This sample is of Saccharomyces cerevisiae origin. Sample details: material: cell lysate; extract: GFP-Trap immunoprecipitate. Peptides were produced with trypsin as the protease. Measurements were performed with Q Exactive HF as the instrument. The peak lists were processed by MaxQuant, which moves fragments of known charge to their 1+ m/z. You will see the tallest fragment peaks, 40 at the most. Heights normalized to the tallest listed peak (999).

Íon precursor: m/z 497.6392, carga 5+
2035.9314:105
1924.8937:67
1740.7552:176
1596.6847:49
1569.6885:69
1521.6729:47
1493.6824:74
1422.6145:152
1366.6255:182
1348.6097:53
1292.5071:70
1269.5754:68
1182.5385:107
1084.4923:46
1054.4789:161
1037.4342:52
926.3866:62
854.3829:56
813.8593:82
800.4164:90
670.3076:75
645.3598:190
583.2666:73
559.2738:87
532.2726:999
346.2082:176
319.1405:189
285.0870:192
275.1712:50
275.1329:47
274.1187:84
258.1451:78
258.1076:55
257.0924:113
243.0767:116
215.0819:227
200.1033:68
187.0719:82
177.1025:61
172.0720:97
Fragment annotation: none
Best hit: unassigned
Observed mass: 2483.160 Da